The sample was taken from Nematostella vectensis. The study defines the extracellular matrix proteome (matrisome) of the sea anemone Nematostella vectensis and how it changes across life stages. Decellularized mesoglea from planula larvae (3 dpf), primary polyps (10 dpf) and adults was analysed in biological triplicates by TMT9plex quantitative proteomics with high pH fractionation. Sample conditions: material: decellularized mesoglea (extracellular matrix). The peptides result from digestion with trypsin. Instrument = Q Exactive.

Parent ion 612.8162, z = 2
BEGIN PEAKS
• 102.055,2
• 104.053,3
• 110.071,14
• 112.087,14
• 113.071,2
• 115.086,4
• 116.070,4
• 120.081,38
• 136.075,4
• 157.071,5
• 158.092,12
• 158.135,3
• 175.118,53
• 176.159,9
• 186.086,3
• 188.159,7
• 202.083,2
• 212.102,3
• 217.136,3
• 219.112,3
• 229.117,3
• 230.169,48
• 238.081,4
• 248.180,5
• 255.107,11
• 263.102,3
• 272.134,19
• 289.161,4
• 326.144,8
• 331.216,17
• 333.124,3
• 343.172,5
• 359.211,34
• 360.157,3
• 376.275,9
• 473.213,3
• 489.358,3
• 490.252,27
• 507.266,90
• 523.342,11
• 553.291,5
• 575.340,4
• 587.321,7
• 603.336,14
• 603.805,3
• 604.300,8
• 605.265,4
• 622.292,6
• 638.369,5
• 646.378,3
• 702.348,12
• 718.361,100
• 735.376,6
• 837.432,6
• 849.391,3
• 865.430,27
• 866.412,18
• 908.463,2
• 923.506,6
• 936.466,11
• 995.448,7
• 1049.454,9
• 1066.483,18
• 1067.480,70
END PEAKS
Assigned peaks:
m/z 175.118: y1 +R
m/z 289.161: y2 +N
m/z 507.266: y4 +FA
m/z 622.292: y5 +D
m/z 735.376: y6 +I
m/z 866.412: y7 +M
m/z 359.211: b1 +(tmt)-E
m/z 490.252: b2 +M
m/z 603.336: b3 +I
m/z 718.361: b4 +D
m/z 865.430: b5 +F
m/z 936.466: b6 +A
m/z 158.092: y1-17
m/z 272.134: y2-17
m/z 343.172: y3-17
m/z 605.265: y5-17
m/z 849.391: y7-17
m/z 331.216: a1
m/z 575.340: a3
m/z 837.432: a5
m/z 603.805: parent-18^2
m/z 604.300: parent-17^2
m/z 186.086: internal-AN
m/z 219.112: internal-FA
m/z 229.117: internal-ID
m/z 263.102: internal-DF
m/z 360.157: internal-MID
m/z 102.055: immonium E
m/z 104.053: immonium M
m/z 112.087: immonium R-17
m/z 120.081: immonium F
m/z 230.169: cleaved tag
Candidates:
- (tmt)-EMIDFANR - 99%
Modified residues: a TMT 6/10/11-plex tag on the N-terminus
Matched intensity: 69%
Bonds covered: 7 of 7
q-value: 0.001
Species: Nematostella vectensis
Residues the ladder does not order: none